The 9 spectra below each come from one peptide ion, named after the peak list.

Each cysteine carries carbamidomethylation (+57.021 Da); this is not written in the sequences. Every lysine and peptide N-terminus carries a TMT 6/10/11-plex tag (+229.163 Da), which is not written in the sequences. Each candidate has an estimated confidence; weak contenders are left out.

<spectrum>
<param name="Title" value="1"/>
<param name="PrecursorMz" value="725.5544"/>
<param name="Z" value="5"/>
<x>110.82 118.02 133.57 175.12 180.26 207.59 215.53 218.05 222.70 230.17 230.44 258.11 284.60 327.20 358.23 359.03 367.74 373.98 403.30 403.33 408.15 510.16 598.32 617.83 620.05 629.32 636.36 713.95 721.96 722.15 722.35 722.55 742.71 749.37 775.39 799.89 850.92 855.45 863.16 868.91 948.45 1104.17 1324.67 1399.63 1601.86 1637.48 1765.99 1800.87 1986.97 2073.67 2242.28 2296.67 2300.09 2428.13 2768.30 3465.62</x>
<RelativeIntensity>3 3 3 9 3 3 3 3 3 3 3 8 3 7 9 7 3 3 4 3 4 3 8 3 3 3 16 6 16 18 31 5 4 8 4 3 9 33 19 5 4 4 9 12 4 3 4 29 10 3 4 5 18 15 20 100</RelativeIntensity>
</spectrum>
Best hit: QPREDGNEEDKENQGDETQGQQPPQRR (fairly confident)
Error: -0.2 ppm
Bonds covered: 9 of 26
Protein match: Y-box-binding protein 1 (YBX1, P67809)
Peak annotations: y(1) (175.12) | whole tag (230.17) | y(5)(2+) (327.20) | b(1) (358.23) | y(10)(2+) (598.32) | b(12)(3+) (629.32) | y(5)-17 (636.36) | precursor-18(5+) (721.96) | precursor-17(5+) (722.15) | precursor-17(5+)+i (722.35) | precursor-17(5+)+2i (722.55) | b(5) (855.45) | b(21)(3+) (948.45) | y(11) (1324.67) | b(10) (1399.63) | b(16) (2300.09)

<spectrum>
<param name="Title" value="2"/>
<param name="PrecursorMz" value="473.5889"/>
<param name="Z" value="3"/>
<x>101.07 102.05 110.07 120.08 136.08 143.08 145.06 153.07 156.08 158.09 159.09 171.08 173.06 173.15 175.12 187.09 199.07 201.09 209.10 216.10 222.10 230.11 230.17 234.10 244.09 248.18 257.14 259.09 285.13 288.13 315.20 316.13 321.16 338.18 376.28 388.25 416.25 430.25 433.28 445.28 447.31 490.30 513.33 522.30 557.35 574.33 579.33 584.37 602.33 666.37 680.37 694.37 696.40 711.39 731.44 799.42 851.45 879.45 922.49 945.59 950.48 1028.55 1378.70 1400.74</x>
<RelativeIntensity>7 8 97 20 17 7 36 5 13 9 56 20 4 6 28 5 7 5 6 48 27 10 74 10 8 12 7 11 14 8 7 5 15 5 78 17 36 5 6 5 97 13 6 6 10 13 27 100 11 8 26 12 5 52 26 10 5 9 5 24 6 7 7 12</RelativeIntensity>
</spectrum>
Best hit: WWHTGALYR (confident)
Error: -0.6 ppm
Bonds covered: 7 of 8
Protein match: Amino acid transporter heavy chain SLC3A2 (SLC3A2, P08195)
Peak annotations: Imm-H (110.07) | Imm-Y (136.08) | y(1)-17 (158.09) | Imm-W (159.09) | y(1) (175.12) | int. TGA (230.11) | whole tag (230.17) | y(2)-17 (321.16) | y(2) (338.18) | a(1) (388.25) | b(1) (416.25) | y(4) (522.30) | a(2) (574.33) | y(5) (579.33) | b(2) (602.33) | y(6) (680.37) | a(3) (711.39) | y(7)-18 (799.42) | b(5)-18 (879.45) | b(6)-18 (950.48)

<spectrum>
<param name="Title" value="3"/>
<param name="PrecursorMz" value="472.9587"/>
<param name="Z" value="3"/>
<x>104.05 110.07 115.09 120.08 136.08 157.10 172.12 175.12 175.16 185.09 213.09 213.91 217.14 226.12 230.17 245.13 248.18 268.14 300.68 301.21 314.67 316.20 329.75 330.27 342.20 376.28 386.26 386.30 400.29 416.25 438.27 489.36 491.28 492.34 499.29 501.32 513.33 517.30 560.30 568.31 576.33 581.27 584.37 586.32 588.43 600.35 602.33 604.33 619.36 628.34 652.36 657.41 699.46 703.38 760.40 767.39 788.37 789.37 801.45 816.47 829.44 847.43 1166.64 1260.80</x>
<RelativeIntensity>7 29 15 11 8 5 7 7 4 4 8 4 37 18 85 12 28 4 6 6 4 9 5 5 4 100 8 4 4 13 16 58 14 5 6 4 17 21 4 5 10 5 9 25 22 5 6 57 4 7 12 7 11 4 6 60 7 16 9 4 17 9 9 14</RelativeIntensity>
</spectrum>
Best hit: WTSPQVIK (confident)
Error: +0.0 ppm
Bonds covered: 6 of 7
Protein match: Delta-1-pyrroline-5-carboxylate dehydrogenase, mitochondrial (ALDH4A1, P30038)
Peak annotations: whole tag (230.17) | y(1) (376.28) | b(1) (416.25) | y(2) (489.36) | b(2)-18 (499.29) | b(2) (517.30) | a(3) (576.33) | b(3)-18 (586.32) | y(3) (588.43) | b(3) (604.33) | y(4)-17 (699.46) | a(5) (801.45) | b(5) (829.44)

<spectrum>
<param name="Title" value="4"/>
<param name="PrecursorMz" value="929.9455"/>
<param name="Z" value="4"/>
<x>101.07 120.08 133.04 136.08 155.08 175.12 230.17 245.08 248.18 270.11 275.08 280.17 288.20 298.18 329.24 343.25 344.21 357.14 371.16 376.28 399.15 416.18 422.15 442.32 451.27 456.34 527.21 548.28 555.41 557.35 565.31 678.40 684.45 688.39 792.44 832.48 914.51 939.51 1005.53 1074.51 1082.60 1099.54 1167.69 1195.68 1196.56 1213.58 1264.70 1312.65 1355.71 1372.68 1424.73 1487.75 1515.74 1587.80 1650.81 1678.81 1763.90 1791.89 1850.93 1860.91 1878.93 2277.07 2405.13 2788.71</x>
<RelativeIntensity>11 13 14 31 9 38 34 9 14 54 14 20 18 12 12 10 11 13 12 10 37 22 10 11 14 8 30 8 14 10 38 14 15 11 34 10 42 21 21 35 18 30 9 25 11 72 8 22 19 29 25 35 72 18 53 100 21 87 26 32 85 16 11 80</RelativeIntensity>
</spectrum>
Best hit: NIWRDPALCCYLSPGDEQVNCFNINYLR (confident)
Error: -0.2 ppm
Bonds covered: 21 of 27
Protein match: Extracellular matrix protein 1 (ECM1, Q16610)
Peak annotations: Imm-Q (101.07) | Imm-F (120.08) | Imm-C(cam) (133.04) | Imm-Y (136.08) | int. PG (155.08) | y(1) (175.12) | whole tag (230.17) | int. DE (245.08) | int. PGD (270.11) | int. NC (275.08) | int. LSP-18 (280.17) | y(2) (288.20) | int. LSP (298.18) | b(1) (344.21) | int. SPGD (357.14) | int. PGDE (399.15) | int. NCF (422.15) | y(3) (451.27) | int. PGDEQ (527.21) | y(4)-17 (548.28) | y(4) (565.31) | y(5) (678.40) | y(6) (792.44) | b(5) (914.51) | y(7) (939.51) | b(16)(2+) (1074.51) | b(7) (1082.60) | y(8) (1099.54) | a(8) (1167.69) | b(8) (1195.68) | y(9)-17 (1196.56) | y(9) (1213.58) | y(10) (1312.65) | b(9) (1355.71) | a(10) (1487.75) | b(10) (1515.74) | a(11) (1650.81) | b(11) (1678.81) | a(12) (1763.90) | b(12) (1791.89) | a(13) (1850.93) | b(13)-18 (1860.91) | b(13) (1878.93) | b(17) (2277.07) | b(18) (2405.13)

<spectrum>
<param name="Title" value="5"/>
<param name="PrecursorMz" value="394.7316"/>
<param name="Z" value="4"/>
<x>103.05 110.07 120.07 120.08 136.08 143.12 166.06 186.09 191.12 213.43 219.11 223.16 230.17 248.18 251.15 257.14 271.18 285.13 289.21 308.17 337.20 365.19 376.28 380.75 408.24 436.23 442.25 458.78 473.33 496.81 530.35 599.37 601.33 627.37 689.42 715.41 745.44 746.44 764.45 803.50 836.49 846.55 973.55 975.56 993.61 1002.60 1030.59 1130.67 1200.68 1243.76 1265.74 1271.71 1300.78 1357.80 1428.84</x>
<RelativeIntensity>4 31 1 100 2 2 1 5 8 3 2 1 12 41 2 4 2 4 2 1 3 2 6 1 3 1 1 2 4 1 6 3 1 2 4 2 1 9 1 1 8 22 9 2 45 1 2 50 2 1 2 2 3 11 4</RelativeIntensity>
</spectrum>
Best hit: FAGGLHFSGPK (fairly confident)
Error: -0.1 ppm
Bonds covered: 4 of 10
Protein match: Neuroblast differentiation-associated protein AHNAK (AHNAK, Q09666)
Peak annotations: Imm-H (110.07) | Imm-F (120.08) | int. AGG (186.09) | whole tag (230.17) | int. GLH (308.17) | int. GGLH (365.19) | y(1) (376.28) | y(6)-18(2+) (442.25) | y(2) (473.33) | y(3) (530.35) | y(4)-18 (599.37) | y(5)-18 (746.44) | y(5) (764.45)

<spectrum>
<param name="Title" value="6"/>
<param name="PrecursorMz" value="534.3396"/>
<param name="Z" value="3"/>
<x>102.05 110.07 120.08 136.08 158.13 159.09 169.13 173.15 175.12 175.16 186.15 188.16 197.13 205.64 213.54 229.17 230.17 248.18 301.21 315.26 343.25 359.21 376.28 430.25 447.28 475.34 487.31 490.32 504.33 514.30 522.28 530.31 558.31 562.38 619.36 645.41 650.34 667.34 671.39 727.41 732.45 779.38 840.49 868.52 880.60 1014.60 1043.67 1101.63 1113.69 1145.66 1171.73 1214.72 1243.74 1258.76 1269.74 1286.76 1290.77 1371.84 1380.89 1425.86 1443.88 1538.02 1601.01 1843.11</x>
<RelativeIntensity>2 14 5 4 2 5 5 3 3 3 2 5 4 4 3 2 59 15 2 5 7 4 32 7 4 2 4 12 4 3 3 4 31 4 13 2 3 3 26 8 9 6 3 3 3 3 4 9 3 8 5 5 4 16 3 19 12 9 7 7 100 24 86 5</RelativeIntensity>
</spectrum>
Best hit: LSGFSFKK (fairly confident)
Error: +0.8 ppm
Bonds covered: 5 of 7
Protein match: Myristoylated alanine-rich C-kinase substrate (MARCKS, P29966)
Peak annotations: Imm-F (120.08) | whole tag (230.17) | a(1) (315.26) | b(1) (343.25) | y(1) (376.28) | b(3) (487.31) | y(3) (880.60) | y(6) (1171.73) | y(7) (1258.76) | precursor (1601.01)

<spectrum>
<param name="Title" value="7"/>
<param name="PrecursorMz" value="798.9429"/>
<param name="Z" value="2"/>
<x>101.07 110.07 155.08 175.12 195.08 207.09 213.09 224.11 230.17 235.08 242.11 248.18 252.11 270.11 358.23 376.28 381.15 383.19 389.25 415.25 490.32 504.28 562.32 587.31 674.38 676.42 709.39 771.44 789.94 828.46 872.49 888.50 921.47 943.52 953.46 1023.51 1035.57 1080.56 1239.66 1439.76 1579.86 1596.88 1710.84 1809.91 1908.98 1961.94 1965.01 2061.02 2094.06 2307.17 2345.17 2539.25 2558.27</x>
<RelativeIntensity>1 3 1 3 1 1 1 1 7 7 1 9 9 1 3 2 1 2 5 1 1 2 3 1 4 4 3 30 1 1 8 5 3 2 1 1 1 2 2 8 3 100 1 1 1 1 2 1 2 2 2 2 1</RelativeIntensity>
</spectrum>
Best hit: QGFFPDSVNK (fairly confident)
Error: -0.1 ppm
Bonds covered: 7 of 9
Protein match: Apolipoprotein B-100 (APOB, P04114)
Peak annotations: Imm-Q (101.07) | whole tag (230.17) | b(1) (358.23) | y(1) (376.28) | b(2) (415.25) | y(2) (490.32) | b(3) (562.32) | y(4) (676.42) | b(4) (709.39) | precursor-18(2+) (789.94) | y(6) (888.50) | b(6) (921.47) | y(7) (1035.57) | y(9) (1239.66) | precursor (1596.88)

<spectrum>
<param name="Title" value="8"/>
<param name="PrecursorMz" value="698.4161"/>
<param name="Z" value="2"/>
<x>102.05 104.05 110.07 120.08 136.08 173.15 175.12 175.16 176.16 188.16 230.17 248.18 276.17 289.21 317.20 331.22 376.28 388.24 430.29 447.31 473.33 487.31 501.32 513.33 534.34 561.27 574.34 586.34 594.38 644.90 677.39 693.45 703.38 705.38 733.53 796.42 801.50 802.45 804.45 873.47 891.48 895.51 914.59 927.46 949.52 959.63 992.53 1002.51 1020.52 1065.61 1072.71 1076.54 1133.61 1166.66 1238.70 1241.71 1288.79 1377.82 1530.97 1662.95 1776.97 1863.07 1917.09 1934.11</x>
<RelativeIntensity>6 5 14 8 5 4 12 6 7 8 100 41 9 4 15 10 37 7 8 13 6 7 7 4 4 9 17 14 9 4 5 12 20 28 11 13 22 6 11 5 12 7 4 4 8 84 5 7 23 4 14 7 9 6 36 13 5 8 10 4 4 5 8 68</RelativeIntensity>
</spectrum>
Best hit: TGISDVFAK (confident)
Error: +0.1 ppm
Bonds covered: 7 of 8
Protein match: Nucleolin (NCL, P19338)
Peak annotations: Imm-F (120.08) | whole tag (230.17) | b(1) (331.22) | y(1) (376.28) | b(2) (388.24) | y(2)-17 (430.29) | y(2) (447.31) | a(3) (473.33) | b(3) (501.32) | y(3) (594.38) | y(4) (693.45) | b(5) (703.38) | b(6) (802.45) | y(6) (895.51) | b(7) (949.52) | y(8) (1065.61)

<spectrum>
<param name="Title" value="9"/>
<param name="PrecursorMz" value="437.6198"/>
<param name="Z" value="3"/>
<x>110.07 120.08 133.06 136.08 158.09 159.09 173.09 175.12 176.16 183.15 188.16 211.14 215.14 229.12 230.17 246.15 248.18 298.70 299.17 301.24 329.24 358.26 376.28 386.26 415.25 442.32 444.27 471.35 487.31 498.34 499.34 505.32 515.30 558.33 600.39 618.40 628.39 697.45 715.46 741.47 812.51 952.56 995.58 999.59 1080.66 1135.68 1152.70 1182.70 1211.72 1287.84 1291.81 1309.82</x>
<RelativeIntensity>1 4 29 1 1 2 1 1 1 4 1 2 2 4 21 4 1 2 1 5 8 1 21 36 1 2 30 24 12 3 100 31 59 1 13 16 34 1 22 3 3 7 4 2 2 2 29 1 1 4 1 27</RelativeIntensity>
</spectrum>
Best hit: VGLPPLEK (confident)
Error: +0.0 ppm
Bonds covered: 7 of 7
Protein match: Trifunctional enzyme subunit beta, mitochondrial (HADHB, P55084)
Peak annotations: int. LP-28 (183.15) | int. LP (211.14) | whole tag (230.17) | a(1) (301.24) | b(1) (329.24) | a(2) (358.26) | y(1) (376.28) | b(2) (386.26) | a(3) (471.35) | y(2)-18 (487.31) | b(3) (499.34) | y(2) (505.32) | y(3)-18 (600.39) | y(3) (618.40) | y(4)-18 (697.45) | y(4) (715.46) | y(5) (812.51)

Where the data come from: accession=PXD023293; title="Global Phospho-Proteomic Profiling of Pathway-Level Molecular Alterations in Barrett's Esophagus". The biological material was derived from Homo sapiens. Enzyme: trypsin. What were the spectra measured on? Q Exactive HF-X. Fragment peaks have been charge-reduced to 1+ wherever their charge could be determined.